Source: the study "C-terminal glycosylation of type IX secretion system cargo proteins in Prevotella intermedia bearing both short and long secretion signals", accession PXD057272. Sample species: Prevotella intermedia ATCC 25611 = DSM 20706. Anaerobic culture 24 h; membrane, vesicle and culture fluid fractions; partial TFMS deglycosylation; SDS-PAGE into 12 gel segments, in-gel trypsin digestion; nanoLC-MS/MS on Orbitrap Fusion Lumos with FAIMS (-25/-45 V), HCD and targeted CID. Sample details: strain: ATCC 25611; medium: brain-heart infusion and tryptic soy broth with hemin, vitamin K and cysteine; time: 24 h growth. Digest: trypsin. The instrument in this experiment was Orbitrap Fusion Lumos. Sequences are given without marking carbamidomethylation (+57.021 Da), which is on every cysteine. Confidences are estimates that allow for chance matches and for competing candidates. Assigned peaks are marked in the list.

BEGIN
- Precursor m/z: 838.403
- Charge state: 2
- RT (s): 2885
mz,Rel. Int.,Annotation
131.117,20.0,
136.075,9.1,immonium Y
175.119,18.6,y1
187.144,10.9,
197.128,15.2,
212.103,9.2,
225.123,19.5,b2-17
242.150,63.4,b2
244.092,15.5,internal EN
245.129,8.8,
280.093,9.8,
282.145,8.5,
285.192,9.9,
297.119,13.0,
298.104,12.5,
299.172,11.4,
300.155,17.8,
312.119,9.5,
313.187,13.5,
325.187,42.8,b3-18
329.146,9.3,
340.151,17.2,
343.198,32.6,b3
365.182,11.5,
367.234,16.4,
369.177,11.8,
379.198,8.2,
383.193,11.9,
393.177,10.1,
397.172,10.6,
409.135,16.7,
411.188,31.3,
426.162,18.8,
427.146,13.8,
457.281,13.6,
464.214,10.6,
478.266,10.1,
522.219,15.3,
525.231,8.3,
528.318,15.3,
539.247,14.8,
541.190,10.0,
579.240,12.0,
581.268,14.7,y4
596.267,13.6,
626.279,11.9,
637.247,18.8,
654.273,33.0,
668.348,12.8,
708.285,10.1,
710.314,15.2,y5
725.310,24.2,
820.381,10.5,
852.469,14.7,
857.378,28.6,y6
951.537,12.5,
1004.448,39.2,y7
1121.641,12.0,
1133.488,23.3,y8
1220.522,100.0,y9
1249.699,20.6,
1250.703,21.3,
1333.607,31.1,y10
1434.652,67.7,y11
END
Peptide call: LQTISEFFENYER
Certainty: very high, 99%
Calculated mass: 1674.7890 Da; Intensity explained: 43%; Bonds covered: 9 of 12; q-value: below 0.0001; Order not fixed by the main ion series: L1-Q2, N10-E12